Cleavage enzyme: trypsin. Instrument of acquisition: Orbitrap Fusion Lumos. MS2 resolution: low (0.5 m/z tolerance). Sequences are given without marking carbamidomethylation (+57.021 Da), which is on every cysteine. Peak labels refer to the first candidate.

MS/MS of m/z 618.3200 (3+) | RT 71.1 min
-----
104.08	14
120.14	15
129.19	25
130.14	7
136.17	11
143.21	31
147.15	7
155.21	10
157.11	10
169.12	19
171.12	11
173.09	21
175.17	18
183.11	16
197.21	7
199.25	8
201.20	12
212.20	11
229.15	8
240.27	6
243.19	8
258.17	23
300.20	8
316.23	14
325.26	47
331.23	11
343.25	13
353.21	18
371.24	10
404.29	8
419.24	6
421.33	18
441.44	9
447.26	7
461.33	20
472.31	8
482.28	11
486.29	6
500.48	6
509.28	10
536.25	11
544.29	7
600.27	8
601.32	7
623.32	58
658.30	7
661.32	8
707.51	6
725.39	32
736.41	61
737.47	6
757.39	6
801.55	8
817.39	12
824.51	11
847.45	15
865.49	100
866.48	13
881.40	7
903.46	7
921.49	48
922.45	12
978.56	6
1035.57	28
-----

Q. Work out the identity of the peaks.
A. [(104.08, "imm(M)"), (120.14, "imm(F)"), (129.19, "a2 or y1-H2O"), (136.17, "imm(Y)"), (147.15, "y1"), (157.11, "b2"), (229.15, "y2-NH3"), (404.29, "y4"), (461.33, "y9 2+"), (486.29, "b5"), (600.27, "y11 2+"), (707.51, "y7-H2O"), (725.39, "y7"), (801.55, "b8"), (824.51, "y8"), (903.46, "y9-H2O"), (921.49, "y9"), (922.45, "y9 iso1")]

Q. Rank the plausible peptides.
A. GVVETPAFMPVGTYGTVK (99%)

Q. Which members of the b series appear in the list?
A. b2, b5 and b8.

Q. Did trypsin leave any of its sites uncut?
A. Missed cleavages: none.

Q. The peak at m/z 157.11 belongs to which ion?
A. The signal at m/z 157.11 is annotated b2: the first 2 residues (GV), charge 1+.

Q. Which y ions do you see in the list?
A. y1, y4, y7, y8, y9 and y11.